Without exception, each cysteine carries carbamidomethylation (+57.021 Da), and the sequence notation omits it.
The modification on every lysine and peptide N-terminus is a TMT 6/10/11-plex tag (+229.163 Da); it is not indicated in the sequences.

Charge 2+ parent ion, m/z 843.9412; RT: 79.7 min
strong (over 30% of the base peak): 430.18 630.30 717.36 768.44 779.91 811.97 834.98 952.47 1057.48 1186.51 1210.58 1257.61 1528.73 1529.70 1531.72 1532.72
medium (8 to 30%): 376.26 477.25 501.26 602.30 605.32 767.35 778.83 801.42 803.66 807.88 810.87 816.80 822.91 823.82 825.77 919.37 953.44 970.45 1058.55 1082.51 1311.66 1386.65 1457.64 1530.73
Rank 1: AEAESW[+15.9949]YQTK (highly likely, 90%)
Mods: oxidation on W6
Formula: C70[13C]8H117N15[15N]2O24
Calculated monoisotopic mass: 1685.8666 Da
Cleavages seen: 9 of 9
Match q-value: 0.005
Neutral mass: 1685.868 Da
Order not shown by the fragments: none
Fragment assignments: 717.36 b5+, 834.98 precursor-H2O++, 630.30 b4+, 1057.48 y6+, 1210.58 b8+, 1257.61 y8+, 430.18 b2+, 1186.51 y7+, 768.44 y4+, 1386.65 y9+, 919.37 b6+, 1082.51 b7+, 376.26 y1+, 970.45 y5+, 605.32 y3+, 477.25 y2+, 1311.66 b9+, 501.26 b3+, 602.30 a4+, 1058.55 y6+ iso1

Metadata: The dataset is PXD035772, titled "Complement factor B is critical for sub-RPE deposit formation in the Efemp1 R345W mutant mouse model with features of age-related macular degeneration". This one is from Mus musculus. Protein cleavage by trypsin. MS2 spectra: CID, acquired on Orbitrap Fusion Lumos. MS2 resolution: low (0.5 m/z tolerance).